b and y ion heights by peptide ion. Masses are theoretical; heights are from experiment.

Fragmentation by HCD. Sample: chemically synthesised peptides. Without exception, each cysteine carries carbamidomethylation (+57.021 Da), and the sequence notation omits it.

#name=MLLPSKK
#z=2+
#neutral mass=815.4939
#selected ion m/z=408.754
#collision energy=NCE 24
Mass | rel. int. | ion
---: | ---: | ---:
147.11 | 38 | y1
230.15 | 19 | y4^2
245.13 | 833 | b2
275.21 | 40 | y2
286.69 | 93 | y5^2
343.23 | 24 | y6^2
358.22 | 122 | b3
362.24 | 44 | y3
459.29 | 999 | y4
572.38 | 906 | y5
685.46 | 356 | y6

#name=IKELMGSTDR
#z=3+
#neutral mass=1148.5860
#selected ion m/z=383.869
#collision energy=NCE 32
Mass | rel. int. | ion
---: | ---: | ---:
175.12 | 999 | y1
196.10 | 18 | y3^2
242.19 | 68 | b2
268.13 | 44 | y5^2
290.15 | 183 | y2
371.23 | 195 | b3
391.19 | 312 | y3
478.23 | 281 | y4
484.31 | 70 | b4
535.25 | 963 | y5
666.29 | 101 | y6
779.37 | 100 | y7
908.41 | 45 | y8

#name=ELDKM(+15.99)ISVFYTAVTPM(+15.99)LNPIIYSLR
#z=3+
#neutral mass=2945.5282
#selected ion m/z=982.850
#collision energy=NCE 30
Mass | rel. int. | ion
---: | ---: | ---:
175.12 | 84 | y1
243.13 | 45 | b2
375.24 | 125 | y3
431.26 | 41 | y7^2
486.26 | 53 | b4
538.30 | 204 | y4
540.28 | 87 | b9^2
621.81 | 65 | b10^2
633.29 | 51 | b5
651.38 | 124 | y5
666.87 | 629 | y11^2
672.33 | 130 | b11^2
717.39 | 205 | y12^2
746.38 | 112 | b6
807.91 | 87 | b14^2
833.41 | 79 | b7
861.52 | 641 | y7
932.48 | 305 | b8
975.56 | 287 | y8
1079.54 | 207 | b9
1088.65 | 201 | y9
1242.61 | 59 | b10
1332.73 | 999 | y11
1343.66 | 59 | b11
1414.69 | 53 | b12
1433.78 | 375 | y12
1532.85 | 88 | y13

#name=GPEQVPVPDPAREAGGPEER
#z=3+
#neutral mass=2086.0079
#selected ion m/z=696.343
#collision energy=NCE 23
Mass | rel. int. | ion
---: | ---: | ---:
155.08 | 11 | b2
175.12 | 1 | y1
284.12 | 39 | b3
304.16 | 5 | y2
412.18 | 43 | b4
511.25 | 208 | b5
584.79 | 94 | y11^2
608.30 | 2 | b6
686.85 | 10 | b13^2
690.83 | 49 | y13^2
707.37 | 16 | b7
722.36 | 2 | b14^2
740.36 | 11 | y14^2
788.89 | 999 | y15^2
838.42 | 86 | y16^2
892.43 | 6 | b18^2
902.45 | 36 | y17^2
919.45 | 16 | b9
966.97 | 16 | y18^2